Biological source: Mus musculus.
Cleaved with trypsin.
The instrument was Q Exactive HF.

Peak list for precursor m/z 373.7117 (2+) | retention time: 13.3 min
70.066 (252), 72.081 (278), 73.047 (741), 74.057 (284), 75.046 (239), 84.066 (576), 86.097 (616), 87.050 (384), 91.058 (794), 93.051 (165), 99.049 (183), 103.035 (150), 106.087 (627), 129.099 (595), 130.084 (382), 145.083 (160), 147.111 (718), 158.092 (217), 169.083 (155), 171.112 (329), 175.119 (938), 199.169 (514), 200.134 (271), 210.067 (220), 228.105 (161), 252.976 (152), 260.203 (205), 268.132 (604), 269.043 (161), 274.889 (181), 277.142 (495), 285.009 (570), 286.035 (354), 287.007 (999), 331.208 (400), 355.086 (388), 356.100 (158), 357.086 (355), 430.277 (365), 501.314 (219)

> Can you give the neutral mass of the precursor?
745.409 Da, obtained as 2 × (m/z − 1.00728).

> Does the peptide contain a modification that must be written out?
Nope.

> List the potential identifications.
1. GSTAVGVR	98%

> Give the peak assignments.
- y1 +R, 175.119
- y3 +GV, 331.208
- y4 +V, 430.277
- y5 +A, 501.314
- y1-NH3, 158.092
- immonium V, 72.081

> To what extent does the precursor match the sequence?
A theoretical m/z of 373.7114 puts the error at +0.8 ppm.

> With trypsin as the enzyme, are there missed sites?
Zero missed sites.

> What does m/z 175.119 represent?
m/z: 175.119 | Ion: y1 | Description: the last residue (R), charge 1+